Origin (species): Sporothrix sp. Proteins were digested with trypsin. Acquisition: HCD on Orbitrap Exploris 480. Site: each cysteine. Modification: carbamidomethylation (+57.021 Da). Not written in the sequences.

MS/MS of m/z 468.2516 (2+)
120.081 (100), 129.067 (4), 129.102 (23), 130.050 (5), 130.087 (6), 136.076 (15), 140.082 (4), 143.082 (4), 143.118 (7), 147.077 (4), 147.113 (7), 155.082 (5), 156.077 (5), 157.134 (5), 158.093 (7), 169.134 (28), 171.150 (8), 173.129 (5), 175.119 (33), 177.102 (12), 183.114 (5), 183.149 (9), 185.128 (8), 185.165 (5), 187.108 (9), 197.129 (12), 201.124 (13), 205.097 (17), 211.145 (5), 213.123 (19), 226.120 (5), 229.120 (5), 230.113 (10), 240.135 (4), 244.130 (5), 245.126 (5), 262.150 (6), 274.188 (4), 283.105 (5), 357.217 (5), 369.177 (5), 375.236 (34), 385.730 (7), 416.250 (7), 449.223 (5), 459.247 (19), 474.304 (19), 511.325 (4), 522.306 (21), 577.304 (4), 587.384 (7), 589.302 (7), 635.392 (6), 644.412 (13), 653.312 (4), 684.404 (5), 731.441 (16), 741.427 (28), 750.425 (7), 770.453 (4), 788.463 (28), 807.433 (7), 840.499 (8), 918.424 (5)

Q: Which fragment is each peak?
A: 120.081 is imm(F); 158.093 is a2; 175.119 is y1; 274.188 is y2; 283.105 is b3-H2O; 375.236 is y3; 459.247 is precursor-H2O²⁺; 522.306 is y4; 635.392 is y5; 750.425 is y6; 807.433 is y7

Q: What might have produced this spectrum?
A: QGDLFTVR, high